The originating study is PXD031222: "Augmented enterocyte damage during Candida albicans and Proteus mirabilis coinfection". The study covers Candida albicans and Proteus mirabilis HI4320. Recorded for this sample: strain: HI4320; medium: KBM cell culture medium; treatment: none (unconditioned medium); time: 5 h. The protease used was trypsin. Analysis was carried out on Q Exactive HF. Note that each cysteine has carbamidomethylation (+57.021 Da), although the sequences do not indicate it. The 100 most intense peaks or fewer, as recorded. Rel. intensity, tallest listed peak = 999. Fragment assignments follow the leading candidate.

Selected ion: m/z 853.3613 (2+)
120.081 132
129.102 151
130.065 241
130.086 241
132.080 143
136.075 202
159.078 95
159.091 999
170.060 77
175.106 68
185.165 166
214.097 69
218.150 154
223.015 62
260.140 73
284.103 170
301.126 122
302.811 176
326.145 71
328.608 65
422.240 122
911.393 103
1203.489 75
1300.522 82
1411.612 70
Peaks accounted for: 218.15 = y2 +AK; 422.24 = y4 +GF; 911.39 = y8; 1203.49 = y10 +YE; 129.10 = y1-H2O; 130.09 = y1-NH3; 1300.52 = y11-NH3; 175.11 = a2; 120.08 = Imm-F; 136.08 = Imm-Y; 159.09 = Imm-W
Best candidate: TTWNYEMDENGFAK
Confidence: 90%
Lower-ranked matches: -
Modifications: none | Elemental formula: C75H104N18O26S | Precursor error: -0.6 ppm | Share of listed intensity explained: 59% | From protein: Formate dehydrogenase-O, major subunit (fdoG, B4F0S4) | Position in protein: 335-348 | Protein's organism: Proteus mirabilis | Neutral mass: 1704.708 Da